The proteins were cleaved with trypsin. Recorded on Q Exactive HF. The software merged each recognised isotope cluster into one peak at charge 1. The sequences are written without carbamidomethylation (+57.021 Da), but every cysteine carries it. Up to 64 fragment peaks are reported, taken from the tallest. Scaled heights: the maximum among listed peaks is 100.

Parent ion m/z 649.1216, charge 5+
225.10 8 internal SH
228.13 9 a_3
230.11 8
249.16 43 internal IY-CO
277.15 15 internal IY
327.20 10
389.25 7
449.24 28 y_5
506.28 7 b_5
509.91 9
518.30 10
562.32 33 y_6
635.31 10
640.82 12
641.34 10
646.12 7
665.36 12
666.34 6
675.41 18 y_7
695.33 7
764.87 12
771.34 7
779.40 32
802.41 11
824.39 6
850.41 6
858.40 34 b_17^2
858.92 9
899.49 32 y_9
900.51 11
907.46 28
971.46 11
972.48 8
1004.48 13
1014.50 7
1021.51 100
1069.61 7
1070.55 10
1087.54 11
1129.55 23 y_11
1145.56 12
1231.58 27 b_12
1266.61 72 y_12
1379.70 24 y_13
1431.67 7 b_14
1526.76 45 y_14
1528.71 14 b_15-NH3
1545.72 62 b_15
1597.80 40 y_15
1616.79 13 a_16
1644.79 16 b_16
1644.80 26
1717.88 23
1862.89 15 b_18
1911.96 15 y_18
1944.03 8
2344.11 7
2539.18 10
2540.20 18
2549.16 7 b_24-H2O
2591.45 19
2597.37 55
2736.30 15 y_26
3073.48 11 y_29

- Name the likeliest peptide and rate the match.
  APSHIYGGHSSHVTNVAFLHDDSHLISTGGK, confident

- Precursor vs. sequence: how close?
  The theoretical m/z is 649.1213, which gives an error of +0.5 ppm.